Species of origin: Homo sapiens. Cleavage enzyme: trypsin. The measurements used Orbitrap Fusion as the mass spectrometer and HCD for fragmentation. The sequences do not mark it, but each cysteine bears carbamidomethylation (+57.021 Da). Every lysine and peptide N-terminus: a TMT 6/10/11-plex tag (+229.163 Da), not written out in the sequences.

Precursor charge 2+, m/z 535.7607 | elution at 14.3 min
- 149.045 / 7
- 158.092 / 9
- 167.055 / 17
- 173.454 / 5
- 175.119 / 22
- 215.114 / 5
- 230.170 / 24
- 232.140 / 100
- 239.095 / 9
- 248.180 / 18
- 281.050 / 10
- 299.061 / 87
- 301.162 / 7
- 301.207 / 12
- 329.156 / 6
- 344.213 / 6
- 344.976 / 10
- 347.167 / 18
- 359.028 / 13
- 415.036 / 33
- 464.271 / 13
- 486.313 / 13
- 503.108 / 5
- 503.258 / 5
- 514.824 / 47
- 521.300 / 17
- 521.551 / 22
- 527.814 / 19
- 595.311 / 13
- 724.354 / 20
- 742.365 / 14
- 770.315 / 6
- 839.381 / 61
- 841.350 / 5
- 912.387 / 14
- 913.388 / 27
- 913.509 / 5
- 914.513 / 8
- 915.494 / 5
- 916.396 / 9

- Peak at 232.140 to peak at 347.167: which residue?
  A gap of 115.027 fits asparagine (N) with deamidation, residue mass 115.027.

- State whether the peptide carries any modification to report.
  Yes, the following: deamidation on N5.

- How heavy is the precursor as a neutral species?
  The value is 1069.507 Da, the product of (m/z − 1.00728) and 2.

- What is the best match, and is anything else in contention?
  * AYMEN[Deamidated]GR (99%)

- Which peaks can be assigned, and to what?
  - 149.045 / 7 ?
- 158.092 / 9 y1-NH3+
- 167.055 / 17 ?
- 173.454 / 5 ?
- 175.119 / 22 y1+
- 215.114 / 5 y2-NH3+
- 230.170 / 24 cleaved tag
- 232.140 / 100 y2+
- 239.095 / 9 ?
- 248.180 / 18 ?
- 281.050 / 10 ?
- 299.061 / 87 ?
- 301.162 / 7 ?
- 301.207 / 12 b1+
- 329.156 / 6 y3-H2O+
- 344.213 / 6 ?
- 344.976 / 10 ?
- 347.167 / 18 y3+
- 359.028 / 13 ?
- 415.036 / 33 ?
- 464.271 / 13 b2+
- 486.313 / 13 ?
- 503.108 / 5 ?
- 503.258 / 5 ?
- 514.824 / 47 ?
- 521.300 / 17 ?
- 521.551 / 22 ?
- 527.814 / 19 ?
- 595.311 / 13 b3+
- 724.354 / 20 b4+
- 742.365 / 14 ?
- 770.315 / 6 y6+
- 839.381 / 61 b5+
- 841.350 / 5 ?
- 912.387 / 14 ?
- 913.388 / 27 ?
- 913.509 / 5 ?
- 914.513 / 8 ?
- 915.494 / 5 ?
- 916.396 / 9 ?

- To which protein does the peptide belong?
  Xaa-Arg dipeptidase (PM20D2, Q8IYS1), residues 326 to 332.